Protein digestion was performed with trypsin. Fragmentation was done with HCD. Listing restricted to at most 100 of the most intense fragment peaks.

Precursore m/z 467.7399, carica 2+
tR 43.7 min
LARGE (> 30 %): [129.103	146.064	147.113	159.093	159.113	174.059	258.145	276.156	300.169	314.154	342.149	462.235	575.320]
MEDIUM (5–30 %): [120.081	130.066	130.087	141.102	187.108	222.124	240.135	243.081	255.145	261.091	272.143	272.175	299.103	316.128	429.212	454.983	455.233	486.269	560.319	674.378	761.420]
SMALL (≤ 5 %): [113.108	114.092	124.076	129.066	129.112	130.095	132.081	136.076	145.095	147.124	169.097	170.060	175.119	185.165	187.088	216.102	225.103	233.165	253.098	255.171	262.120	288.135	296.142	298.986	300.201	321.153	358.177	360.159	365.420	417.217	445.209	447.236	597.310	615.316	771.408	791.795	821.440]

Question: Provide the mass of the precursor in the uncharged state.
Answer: It is 933.465 Da, since (m/z − 1.00728) × 2 gives that value.

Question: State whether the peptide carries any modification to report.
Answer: Modified: yes (acetylation on the N-terminus).

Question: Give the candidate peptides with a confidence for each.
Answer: [Acetyl]-MSVIWEK
Probability: 0.99

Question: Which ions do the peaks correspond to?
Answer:
129.103  y1-H2O
130.087  y1-NH3
146.064  a1
147.113  y1
159.093  imm W
159.113  SV-CO internal
169.097  SV-H2O internal
174.059  b1
187.108  SV internal
243.081  b2-H2O
258.145  y2-H2O
261.091  b2
272.175  IW-CO internal
276.156  y2
288.135  WE-CO internal
300.169  IW internal
316.128  WE internal
342.149  b3-H2O
360.159  b3
429.212  IWE internal
445.209  y3-NH3
455.233  b4-H2O
462.235  y3
486.269  SVIW internal
575.320  y4
761.420  y6

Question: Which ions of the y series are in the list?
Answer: y1, y2, y3, y4 and y6.

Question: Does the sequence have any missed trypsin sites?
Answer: Count: 0.